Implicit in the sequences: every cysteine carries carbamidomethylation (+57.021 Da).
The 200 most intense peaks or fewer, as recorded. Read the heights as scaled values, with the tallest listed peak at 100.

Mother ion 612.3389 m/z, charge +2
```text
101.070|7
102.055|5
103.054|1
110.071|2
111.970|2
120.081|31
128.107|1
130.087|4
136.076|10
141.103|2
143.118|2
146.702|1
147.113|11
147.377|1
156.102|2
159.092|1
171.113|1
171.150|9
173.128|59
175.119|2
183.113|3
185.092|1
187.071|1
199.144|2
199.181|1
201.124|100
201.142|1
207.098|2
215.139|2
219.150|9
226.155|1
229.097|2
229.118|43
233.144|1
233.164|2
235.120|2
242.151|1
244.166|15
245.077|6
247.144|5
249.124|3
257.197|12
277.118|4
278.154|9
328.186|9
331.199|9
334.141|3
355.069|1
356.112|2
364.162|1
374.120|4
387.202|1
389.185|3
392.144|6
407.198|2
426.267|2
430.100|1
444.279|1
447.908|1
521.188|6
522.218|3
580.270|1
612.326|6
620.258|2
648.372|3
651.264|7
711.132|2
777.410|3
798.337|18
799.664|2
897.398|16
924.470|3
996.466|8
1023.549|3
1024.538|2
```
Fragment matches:
147.113 y1
244.166 y2
331.199 y3
444.279 y4
648.372 y6
777.410 y7
924.470 y8
1023.549 y9
201.124 b2
130.087 y1-NH3
226.155 y2-H2O
426.267 y4-H2O
183.113 b2-H2O
173.128 a2
171.150 int VV-CO
185.092 int SP
187.071 int EG
199.144 int VV
219.150 int VF-CO
247.144 int VF
249.124 int FE-CO
277.118 int FE
334.141 int FEG
102.055 Imm-E
120.081 Imm-F
Best match: TVVFEGFLSPK
Confidence: secure, 99%
PTMs: none
Monoisotopic mass: 1222.6598 Da
Error: +2.8 ppm
Bonds covered: 8 of 10
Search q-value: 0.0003
From protein: Ribosomal RNA small subunit methyltransferase I (rsmI, S5ZL74)
Residues: 128-138
Observed mass: 1222.663 Da

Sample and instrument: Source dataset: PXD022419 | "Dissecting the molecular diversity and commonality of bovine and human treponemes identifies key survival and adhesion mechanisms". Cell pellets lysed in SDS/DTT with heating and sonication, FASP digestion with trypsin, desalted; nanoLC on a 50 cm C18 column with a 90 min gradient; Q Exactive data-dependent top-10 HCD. Recorded for this sample: organism: Treponema pedis; material: cell pellet. Proteins were digested with trypsin. Note that the instrument was Q Exactive.